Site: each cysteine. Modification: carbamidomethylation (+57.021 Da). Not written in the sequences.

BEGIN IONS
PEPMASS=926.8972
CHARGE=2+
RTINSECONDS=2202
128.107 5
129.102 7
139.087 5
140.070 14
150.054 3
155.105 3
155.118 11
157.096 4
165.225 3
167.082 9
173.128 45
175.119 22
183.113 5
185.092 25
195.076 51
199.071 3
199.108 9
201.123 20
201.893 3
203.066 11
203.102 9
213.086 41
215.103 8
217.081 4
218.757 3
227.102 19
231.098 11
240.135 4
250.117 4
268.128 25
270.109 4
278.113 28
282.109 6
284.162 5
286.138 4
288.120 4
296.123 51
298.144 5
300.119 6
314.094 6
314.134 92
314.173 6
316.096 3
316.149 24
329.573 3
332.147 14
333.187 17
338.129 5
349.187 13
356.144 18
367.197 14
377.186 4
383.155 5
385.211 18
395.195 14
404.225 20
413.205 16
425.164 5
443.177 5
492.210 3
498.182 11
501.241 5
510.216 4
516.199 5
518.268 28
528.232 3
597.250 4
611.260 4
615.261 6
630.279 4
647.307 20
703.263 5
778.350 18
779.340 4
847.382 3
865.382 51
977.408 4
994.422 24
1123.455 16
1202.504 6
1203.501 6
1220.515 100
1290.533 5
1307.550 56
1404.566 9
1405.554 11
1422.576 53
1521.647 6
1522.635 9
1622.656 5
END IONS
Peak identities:
* 1220.515 = y11
* 314.134 = b3-H2O
* 1307.550 = y12
* 1422.576 = y13
* 865.382 = y8
* 173.128 = internal-TV-CO
* 213.086 = b2-H2O
* 518.268 = y5
* 185.092 = internal-SP
* 994.422 = y9
* 316.149 = internal-TVD
* 175.119 = y1
* 647.307 = y6
* 201.123 = internal-TV
* 404.225 = y4
* 227.102 = internal-PE
* 778.350 = y7
* 356.144 = internal-PEE
* 333.187 = y3
* 1123.455 = y10
* 413.205 = b4-H2O
* 332.147 = b3
* 231.098 = b2
* 1405.554 = y13-NH3
* 203.066 = internal-DS
* 1404.566 = y13-H2O
* 199.108 = internal-PE-CO
* 167.082 = internal-SP-H2O
* 203.102 = a2
* 215.103 = internal-VD
* 1203.501 = y11-NH3
* 1202.504 = y11-H2O
* 1521.647 = y14
* 282.109 = internal-DSP-H2O
* 615.261 = b6-H2O
* 300.119 = internal-DSP
* 443.177 = internal-SPEE
* 1290.533 = y12-NH3
* 703.263 = internal-PEESME
* 183.113 = internal-TV-H2O
* 501.241 = y5-NH3
* 630.279 = y6-NH3
* 217.081 = internal-ES
* 157.096 = internal-SP-CO
* 977.408 = y9-NH3
* 528.232 = b5-H2O
* 199.071 = internal-ES-H2O
* 847.382 = y8-H2O
Proposed peptides: {"ETTVDSPEESMENAGTR": "near certain, 99%"}
Mods: none | Chemical formula: C72H117N21O34S | Calculated mass: 1851.7793 Da | Precursor mass error: +0.3 ppm | Matched intensity: 70% | Bonds covered: 14 of 16 | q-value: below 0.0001 | Protein match: GntR-family transcriptional regulator (PMI0404, B4EUY5) | Position in protein: 108-124 | Species: Proteus mirabilis | Residues whose order the peaks leave open: E1-T2, G15-T16

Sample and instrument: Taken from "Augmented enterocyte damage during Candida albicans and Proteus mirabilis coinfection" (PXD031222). The study's record names Candida albicans and Proteus mirabilis HI4320. Sample details: strain: HI4320; medium: KBM cell culture medium; treatment: none (unconditioned medium); time: 5 h. Enzyme used for proteolysis: trypsin. Measured on Q Exactive HF.